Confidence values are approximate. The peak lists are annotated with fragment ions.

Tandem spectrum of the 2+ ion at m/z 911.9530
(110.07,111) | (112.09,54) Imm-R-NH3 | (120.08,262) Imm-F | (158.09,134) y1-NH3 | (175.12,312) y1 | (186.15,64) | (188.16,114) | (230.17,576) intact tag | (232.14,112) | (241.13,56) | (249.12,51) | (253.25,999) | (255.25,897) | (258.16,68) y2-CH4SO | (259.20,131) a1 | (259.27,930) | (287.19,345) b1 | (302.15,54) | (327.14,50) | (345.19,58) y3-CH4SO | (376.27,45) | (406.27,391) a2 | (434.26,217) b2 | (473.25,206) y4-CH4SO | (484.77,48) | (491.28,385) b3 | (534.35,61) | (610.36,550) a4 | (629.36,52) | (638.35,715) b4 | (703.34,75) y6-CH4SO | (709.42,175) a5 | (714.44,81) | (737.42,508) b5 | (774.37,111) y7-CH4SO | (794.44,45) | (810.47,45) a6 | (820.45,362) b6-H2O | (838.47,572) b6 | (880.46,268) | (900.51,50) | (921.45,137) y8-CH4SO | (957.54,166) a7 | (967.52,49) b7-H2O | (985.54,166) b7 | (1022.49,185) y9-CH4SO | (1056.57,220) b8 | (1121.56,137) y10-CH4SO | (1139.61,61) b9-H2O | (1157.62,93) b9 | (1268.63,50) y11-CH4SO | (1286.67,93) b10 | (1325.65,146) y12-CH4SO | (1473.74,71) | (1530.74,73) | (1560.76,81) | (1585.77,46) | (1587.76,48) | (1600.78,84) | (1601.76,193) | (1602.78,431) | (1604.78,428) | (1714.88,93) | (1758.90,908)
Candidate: [TMT6plex]-GFGFVTFATEQSM[Oxidation]R
Est. probability: 99%
Chemical formula: C79[13C]4H124N19[15N]O24S
Calculated monoisotopic mass: 1821.8923 Da
Mass error: -0.4 ppm
Explained intensity: 54%
Protein: RRM domain-containing protein (KIW84_074274, A0A9D5A092)
Protein positions: 50-63

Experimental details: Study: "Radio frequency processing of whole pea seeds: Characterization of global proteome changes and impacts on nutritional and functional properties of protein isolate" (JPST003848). The origin of the sample is Lathyrus oleraceus subsp. oleraceus. Recorded for this sample: material: seed protein isolate. Enzyme: trypsin. Instrument of acquisition: Q Exactive.